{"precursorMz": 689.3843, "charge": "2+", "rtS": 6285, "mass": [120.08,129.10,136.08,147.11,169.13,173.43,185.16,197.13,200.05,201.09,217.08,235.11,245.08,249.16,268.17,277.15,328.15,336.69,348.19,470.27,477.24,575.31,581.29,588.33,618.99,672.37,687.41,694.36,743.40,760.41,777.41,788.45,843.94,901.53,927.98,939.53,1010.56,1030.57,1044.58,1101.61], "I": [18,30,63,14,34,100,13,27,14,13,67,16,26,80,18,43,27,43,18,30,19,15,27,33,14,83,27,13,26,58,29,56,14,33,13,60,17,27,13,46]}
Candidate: LYAELTVAAADIK
P(correct): 0.99
Mods: none | Error: -0.8 ppm | Backbone bonds with an ion: 7 of 12 | Observed mass: 1376.754 Da | Order taken from the database: L1-Y2, A8-I12
Fragment ions: 129.10 is y1-H2O, 136.08 is immonium Y, 147.11 is y1, 249.16 is a2, 277.15 is b2, 348.19 is b3, 477.24 is b4, 588.33 is y6, 687.41 is y7, 788.45 is y8, 901.53 is y9, 1030.57 is y10, 1101.61 is y11

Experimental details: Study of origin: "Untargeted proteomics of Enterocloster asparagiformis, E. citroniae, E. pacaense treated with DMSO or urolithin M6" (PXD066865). Recorded for this sample: material: cell lysate; treatment: vehicle (DMSO); time: 4 h. Peptides were produced with trypsin as the protease. The instrument in this experiment was Orbitrap Fusion.